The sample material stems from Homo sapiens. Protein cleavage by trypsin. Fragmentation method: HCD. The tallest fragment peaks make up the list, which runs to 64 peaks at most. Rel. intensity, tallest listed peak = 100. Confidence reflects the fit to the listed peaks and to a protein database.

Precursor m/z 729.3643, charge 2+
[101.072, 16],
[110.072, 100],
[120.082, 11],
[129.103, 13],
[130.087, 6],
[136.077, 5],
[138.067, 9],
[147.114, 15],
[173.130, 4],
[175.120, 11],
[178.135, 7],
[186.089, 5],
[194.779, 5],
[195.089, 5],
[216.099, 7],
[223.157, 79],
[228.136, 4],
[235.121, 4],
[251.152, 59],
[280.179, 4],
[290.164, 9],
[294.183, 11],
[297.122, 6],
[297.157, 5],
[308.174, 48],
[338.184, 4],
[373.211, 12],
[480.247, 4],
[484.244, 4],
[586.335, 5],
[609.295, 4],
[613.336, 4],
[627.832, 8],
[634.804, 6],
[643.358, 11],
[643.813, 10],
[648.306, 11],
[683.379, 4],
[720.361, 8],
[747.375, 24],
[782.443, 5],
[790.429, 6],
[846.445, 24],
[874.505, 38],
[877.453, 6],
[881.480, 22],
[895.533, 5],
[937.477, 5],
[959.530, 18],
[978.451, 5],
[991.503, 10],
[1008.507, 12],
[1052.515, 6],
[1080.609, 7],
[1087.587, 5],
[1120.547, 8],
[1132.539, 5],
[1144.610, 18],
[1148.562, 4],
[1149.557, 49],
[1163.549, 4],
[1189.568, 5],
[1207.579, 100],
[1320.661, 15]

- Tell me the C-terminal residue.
  Arginine, R.

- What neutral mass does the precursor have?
  From (m/z − 1.00728) × 2 we get 1456.714 Da.

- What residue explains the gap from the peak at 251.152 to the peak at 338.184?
  The observed gap, 87.032, agrees with the residue mass of serine (S), 87.032.

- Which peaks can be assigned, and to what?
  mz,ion
175.120,y1
586.335,y6
643.358,y7
790.429,y8
877.453,y9
991.503,y10
1120.547,y11
1207.579,y12
1320.661,y13
251.152,b2
338.184,b3
1189.568,y12-H2O
223.157,a2
720.361,precursor-H2O^2+
228.136,internal GGL
110.072,imm H
120.082,imm F

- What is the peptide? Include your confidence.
  HISENSFGPSGGLR (almost certain)